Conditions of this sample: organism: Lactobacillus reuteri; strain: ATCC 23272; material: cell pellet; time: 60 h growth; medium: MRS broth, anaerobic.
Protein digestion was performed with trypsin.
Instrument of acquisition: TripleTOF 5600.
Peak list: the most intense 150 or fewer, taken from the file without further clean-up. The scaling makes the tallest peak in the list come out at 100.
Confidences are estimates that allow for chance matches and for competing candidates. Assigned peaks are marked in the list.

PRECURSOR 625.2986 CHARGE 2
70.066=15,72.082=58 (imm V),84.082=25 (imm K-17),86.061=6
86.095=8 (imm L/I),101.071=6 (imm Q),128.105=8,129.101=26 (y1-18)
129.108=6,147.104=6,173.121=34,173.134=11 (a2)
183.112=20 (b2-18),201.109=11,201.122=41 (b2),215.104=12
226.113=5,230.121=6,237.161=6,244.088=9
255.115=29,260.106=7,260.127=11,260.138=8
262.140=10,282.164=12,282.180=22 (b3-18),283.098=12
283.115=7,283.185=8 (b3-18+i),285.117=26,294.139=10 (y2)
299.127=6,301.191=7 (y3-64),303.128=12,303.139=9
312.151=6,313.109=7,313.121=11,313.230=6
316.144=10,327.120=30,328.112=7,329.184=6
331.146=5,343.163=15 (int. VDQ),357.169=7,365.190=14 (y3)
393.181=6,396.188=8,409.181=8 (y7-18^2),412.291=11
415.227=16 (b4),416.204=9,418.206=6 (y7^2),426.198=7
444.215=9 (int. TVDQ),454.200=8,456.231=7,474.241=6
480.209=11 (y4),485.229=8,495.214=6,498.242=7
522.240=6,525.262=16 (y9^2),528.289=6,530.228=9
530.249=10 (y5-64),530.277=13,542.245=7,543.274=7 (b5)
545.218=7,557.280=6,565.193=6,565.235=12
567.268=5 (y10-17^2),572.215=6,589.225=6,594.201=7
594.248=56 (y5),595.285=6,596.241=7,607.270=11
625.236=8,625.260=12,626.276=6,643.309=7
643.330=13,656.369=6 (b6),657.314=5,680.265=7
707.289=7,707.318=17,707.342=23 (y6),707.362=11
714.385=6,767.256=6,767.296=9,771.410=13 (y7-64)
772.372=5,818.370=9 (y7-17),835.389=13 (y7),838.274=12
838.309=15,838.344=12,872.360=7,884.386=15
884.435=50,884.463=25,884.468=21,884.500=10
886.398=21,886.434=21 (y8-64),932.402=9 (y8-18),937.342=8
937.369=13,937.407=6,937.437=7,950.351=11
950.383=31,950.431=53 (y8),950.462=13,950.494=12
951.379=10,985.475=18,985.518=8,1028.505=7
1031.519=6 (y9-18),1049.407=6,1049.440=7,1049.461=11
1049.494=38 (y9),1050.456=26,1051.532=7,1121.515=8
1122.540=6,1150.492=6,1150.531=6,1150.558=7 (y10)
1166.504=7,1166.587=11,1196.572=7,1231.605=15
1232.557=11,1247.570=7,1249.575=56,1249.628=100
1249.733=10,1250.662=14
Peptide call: VTVDQINDAM(+15.99)K
Confidence in the match: 0.99
Formula: C51H88N14O20S
Calculated mass: 1248.6020 Da
Precursor mass error: -15.5 ppm
Explained intensity: 31%
Bond coverage: 9 of 10
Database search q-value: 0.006
Neutral mass: 1248.583 Da
Order taken from the database: M10-K11
Probable co-eluting peptide: KALVASDGDMDK, 2+, precursor 625.30. Ions: 262.14 (y2) | 393.18 (y3) | 412.29 (b4) | 565.24 (y5) | 680.27 (y6) | 767.30 (y7) | 937.41 (y9) | 1121.52 (y11)